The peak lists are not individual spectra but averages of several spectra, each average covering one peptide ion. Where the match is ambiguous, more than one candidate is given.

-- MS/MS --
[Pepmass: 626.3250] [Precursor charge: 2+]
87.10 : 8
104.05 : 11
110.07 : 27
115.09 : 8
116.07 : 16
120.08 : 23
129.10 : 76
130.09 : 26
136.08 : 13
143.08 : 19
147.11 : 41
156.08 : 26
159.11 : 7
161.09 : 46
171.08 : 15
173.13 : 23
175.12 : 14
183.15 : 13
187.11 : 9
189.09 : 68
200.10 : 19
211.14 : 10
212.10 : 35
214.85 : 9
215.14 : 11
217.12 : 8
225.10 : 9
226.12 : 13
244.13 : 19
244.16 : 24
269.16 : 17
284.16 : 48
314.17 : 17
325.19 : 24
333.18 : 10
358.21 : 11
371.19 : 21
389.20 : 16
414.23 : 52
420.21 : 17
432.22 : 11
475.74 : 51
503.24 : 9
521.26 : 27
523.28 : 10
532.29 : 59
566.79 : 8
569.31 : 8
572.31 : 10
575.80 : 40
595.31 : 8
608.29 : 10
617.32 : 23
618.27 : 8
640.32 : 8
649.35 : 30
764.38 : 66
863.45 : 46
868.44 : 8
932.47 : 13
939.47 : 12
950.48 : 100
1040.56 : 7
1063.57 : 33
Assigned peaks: 129.10: y1-H2O | 130.09: y1-NH3 | 147.11: y1 | 159.11: internal-SV-CO | 161.09: a2 | 171.08: b2-H2O | 187.11: internal-SV | 189.09: b2 | 244.13: internal-DK | 284.16: b3-H2O | 333.18: y3 | 371.19: b4-H2O | 389.20: b4 | 420.21: y4 | 432.22: y8^2 | 475.74: y9^2 | 503.24: y5-H2O | 521.26: y5 | 523.28: y10-H2O^2 | 532.29: y10^2 | 566.79: y11-H2O^2 | 575.80: y11^2 | 617.32: prec-H2O^2 | 649.35: y6 | 764.38: y7 | 863.45: y8 | 932.47: y9-H2O | 950.48: y9 | 1063.57: y10
Candidates, best first:
1. TSLSVDKTSGEK (prob. 99%)
Mods: none
Molecular formula: C51H90N14O22
Explained intensity: 64%
Protein's organism: Escherichia coli
Stretches of unproven order: G10-E11

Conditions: Sample source (organism): Escherichia coli. The spectra were recorded with HCD fragmentation.